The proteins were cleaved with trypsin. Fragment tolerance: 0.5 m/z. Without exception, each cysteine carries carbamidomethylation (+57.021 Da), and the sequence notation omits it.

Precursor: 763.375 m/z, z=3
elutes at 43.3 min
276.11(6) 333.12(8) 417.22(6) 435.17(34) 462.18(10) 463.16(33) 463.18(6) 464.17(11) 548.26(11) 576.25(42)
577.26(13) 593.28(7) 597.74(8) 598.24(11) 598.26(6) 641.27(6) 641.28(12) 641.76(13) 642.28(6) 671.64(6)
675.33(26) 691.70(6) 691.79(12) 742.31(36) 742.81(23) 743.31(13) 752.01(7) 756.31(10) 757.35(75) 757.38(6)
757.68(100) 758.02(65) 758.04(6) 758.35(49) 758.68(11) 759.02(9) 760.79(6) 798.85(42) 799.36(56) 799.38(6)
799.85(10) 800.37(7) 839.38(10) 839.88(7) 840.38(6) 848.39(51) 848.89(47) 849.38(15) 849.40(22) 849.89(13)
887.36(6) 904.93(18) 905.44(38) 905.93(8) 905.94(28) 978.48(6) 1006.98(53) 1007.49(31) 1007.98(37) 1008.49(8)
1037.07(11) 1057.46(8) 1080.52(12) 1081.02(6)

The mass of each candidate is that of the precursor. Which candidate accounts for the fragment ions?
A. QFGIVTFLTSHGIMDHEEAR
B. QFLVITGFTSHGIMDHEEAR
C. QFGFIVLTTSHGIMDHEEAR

C, QFGFIVLTTSHGIMDHEEAR. b and y ions matched in the spectrum: 12 for A, 11 for B and 17 for C.

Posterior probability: 0.99
Matched peaks:
b10++ 548.26
y10++ 598.24
y5 or y11++ 641.76
y13++ 742.81
precursor-H2O+++ 757.68
y14++ 799.36
y15-H2O++ 839.88
y15++ 848.89
y16++ 905.44
y18++ 1007.49
y19++ 1081.02